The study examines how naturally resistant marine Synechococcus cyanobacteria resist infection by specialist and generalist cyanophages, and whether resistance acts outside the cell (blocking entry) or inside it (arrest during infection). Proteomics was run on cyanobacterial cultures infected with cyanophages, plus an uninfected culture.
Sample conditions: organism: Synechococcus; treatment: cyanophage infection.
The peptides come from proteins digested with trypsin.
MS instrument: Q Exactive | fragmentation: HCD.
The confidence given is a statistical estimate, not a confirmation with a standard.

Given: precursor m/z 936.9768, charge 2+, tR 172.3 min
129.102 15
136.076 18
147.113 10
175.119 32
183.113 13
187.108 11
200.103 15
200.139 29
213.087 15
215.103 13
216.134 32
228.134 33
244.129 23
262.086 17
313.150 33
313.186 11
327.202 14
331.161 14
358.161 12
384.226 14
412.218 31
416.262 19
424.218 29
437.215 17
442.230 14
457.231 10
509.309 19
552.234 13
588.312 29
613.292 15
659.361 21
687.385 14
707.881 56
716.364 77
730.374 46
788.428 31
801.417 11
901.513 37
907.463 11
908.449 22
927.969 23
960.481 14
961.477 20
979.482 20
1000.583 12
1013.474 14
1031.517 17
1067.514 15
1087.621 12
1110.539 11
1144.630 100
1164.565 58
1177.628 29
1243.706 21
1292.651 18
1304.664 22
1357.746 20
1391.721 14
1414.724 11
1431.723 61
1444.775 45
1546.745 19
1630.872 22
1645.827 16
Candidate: QVVDPGIGQAGSLVDFDR (prob. 0.99)
Formula: C81H129N23O28
Calculated monoisotopic mass: 1871.9377 Da
Intensity explained: 32%
Cleavages seen: 8 of 17
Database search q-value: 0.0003
Marked peaks: 175.119 y1 | 200.139 a2 | 228.134 b2 | 327.202 b3 | 424.218 b4-H2O | 437.215 y3 | 442.230 b4 | 716.364 y14^2 | 908.449 y8 | 927.969 precursor-H2O^2 | 961.477 y9-H2O | 979.482 y9 | 1164.565 y11 | 1431.723 y14 | 1546.745 y15 | 1645.827 y16